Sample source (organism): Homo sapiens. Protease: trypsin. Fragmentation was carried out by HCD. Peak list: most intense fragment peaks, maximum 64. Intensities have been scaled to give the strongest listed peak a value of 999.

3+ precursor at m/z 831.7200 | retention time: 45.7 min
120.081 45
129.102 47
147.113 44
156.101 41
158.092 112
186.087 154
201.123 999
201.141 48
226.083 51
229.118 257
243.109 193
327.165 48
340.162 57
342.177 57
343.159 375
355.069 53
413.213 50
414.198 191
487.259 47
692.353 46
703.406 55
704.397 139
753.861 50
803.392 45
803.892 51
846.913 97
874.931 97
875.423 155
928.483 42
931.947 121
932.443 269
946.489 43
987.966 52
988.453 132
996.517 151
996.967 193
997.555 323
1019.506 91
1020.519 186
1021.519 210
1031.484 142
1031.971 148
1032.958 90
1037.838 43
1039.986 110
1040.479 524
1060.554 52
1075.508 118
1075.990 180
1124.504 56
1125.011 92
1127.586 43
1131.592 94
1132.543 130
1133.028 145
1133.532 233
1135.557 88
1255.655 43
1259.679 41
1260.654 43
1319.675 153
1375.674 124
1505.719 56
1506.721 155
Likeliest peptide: DINASENGSVMDEANLESLNKN(+0.98)K, likely / DINASENGSVMDEANLESLN(+0.98)KNK, unlikely / DINASENGSVMDEAN(+0.98)LESLNKNK, unlikely
These differ only in where the modification sits.
Source protein: Solute carrier organic anion transporter family member 1B1 (SLCO1B1, Q9Y6L6) | Location: 655-677 | Organism: Homo sapiens
Annotated peaks (first sequence):
201.123: a2
1040.479: y19^2+
343.159: b3
932.443: y17^2+
229.118: b2
1133.532: y21^2+ M+1
996.967: y18^2+
414.198: b4
1075.990: y20^2+
875.423: y16^2+
1506.721: y13
186.087: internal NA
1031.971: y19-NH3^2+
1133.028: y21^2+
1031.484: y19-H2O^2+
704.397: y6
988.453: y18-NH3^2+
1375.674: y12
158.092: internal NA-CO
846.913: y15^2+
1131.592: y10
1125.011: y21-NH3^2+ M+1
1124.504: y21-NH3^2+
1060.554: y9
987.966: y18-H2O^2+
803.892: y14^2+ M+1
753.861: y13^2+
487.259: y4-NH3
129.102: y1-H2O
803.392: y14^2+
147.113: y1
1260.654: y11